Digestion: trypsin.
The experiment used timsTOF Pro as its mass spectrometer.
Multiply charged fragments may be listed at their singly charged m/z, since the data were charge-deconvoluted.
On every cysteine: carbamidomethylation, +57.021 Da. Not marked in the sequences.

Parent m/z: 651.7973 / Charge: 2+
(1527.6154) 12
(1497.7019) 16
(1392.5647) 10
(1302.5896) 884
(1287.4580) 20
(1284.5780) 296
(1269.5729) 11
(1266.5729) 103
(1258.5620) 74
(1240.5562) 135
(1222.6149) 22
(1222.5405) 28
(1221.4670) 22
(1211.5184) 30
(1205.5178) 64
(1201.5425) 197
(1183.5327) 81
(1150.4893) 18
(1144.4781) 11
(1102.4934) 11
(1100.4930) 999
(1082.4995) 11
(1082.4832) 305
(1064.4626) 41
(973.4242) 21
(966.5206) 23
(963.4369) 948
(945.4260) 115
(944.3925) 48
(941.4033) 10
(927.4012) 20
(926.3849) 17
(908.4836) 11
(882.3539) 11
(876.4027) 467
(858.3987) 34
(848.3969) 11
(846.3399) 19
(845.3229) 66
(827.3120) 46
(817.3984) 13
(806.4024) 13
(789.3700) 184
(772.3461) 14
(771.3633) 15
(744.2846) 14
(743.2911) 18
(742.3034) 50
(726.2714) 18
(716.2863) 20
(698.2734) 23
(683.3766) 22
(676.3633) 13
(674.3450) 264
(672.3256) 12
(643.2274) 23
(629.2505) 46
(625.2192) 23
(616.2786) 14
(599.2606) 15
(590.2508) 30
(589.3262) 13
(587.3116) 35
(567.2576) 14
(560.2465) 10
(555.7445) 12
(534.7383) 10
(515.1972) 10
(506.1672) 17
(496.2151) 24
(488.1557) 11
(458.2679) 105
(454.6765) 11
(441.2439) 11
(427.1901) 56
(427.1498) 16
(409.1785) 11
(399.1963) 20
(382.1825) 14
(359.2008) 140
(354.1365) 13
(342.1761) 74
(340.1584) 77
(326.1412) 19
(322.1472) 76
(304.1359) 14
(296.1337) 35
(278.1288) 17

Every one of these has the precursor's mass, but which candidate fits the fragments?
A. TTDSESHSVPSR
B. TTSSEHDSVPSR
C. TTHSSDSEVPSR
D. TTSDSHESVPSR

Answer: C, TTHSSDSEVPSR.

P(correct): 99%
Matched peaks:
- 1100.4930: y10
- 963.4369: y9
- 1302.5896: p
- 876.4027: y8
- 1082.4832: y10-H2O
- 674.3450: y6
- 1201.5425: y11
- 789.3700: y7
- 359.2008: y3
- 945.4260: y9-H2O
- 458.2679: y4
- 1183.5327: y11-H2O
- 340.1584: b3
- 322.1472: b3-H2O
- 342.1761: y3-NH3
- 845.3229: b8
- 427.1901: b4
- 944.3925: b9
- 827.3120: b8-H2O
- 629.2505: b6
- 587.3116: y5
- 858.3987: y8-H2O
- 496.2151: b5-H2O
- 698.2734: b7-H2O
- 399.1963: a4
- 716.2863: b7
- 926.3849: b9-H2O
- 771.3633: y7-H2O
- 772.3461: y7-NH3
- 441.2439: y4-NH3
- 409.1785: b4-H2O